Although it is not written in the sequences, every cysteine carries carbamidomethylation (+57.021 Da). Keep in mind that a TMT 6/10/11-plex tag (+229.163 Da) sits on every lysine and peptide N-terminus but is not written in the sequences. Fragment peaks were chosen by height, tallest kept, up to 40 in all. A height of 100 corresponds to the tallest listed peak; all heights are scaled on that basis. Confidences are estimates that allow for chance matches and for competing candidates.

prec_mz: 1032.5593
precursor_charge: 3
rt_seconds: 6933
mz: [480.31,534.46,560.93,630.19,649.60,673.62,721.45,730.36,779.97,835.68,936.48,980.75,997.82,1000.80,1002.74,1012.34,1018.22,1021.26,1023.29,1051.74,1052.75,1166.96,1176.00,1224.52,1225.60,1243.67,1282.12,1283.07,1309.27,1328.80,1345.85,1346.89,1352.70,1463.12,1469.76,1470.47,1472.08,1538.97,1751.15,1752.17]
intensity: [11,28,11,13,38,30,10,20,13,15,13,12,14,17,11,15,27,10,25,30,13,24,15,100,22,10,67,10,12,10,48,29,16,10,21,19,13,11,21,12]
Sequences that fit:
  YSIQNTDSSSLLVIPQVTRN[Deamidated]DTGK, probability 90%
Mods: deamidation on N20 | Formula: C128[13C]8H225N33[15N]2O46 | Calculated mass: 3094.6552 Da | Cleavages seen: 11 of 23 | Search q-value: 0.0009 | Source protein: Titin (Ttn, A2ASS6) | Neutral mass: 3094.656 Da
Marked peaks: 534.46 is y3 | 649.60 is y4 | 1345.85 is y10 | 673.62 is y10++ | 730.36 is y11++ | 1023.29 is y17++ | 1352.70 is y23++ | 480.31 is b2 | 721.45 is b4 | 835.68 is b5 | 1051.74 is b7 | 1538.97 is b12 | 1751.15 is b14 | 1166.96 is b19++ | 1224.52 is b20++ | 1282.12 is b21++ | 1328.80 is y10-NH3 | 936.48 is y15++ or b6 | 1052.75 is b7 isotope | 1346.89 is y10 isotope | 1752.17 is b14 isotope

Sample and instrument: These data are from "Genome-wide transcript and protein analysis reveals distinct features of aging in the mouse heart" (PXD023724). Species: Mus musculus. Experimental condition: strain: Diversity Outbred; material: heart; mixed in run: 10 mice of ages 6, 12 and 18 months, both sexes. enzyme=trypsin. These are CID spectra acquired on Orbitrap Fusion. MS2 resolution: low (0.5 m/z tolerance).